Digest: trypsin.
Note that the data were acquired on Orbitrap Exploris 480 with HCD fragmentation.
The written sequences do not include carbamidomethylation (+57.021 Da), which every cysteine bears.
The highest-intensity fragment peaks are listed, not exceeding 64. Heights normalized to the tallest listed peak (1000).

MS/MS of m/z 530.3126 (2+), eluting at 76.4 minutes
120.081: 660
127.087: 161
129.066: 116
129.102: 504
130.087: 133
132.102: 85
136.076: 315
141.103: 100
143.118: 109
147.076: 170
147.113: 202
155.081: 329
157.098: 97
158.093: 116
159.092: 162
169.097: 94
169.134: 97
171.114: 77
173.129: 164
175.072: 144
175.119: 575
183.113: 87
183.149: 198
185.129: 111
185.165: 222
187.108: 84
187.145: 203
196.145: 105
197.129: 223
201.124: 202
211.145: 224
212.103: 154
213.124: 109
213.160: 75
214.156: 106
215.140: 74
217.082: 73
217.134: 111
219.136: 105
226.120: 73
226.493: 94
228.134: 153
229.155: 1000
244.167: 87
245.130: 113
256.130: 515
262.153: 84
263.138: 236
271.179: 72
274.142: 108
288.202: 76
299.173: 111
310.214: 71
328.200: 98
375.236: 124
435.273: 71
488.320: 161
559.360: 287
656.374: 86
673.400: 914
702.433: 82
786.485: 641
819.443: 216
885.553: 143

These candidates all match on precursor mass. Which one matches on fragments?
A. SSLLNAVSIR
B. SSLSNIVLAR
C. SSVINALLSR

The answer is C.

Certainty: 99%
Identified fragments: a2 at 147.076, y1-NH3 at 158.093, b2 at 175.072, y1 at 175.119, b3-H2O at 256.130, y2 at 262.153, y5-H2O(2+) at 271.179, b3 at 274.142, internal-INA at 299.173, y6-H2O(2+) at 328.200, y3 at 375.236, y4 at 488.320, y5 at 559.360, y6-NH3 at 656.374, y6 at 673.400, y7 at 786.485, y8 at 885.553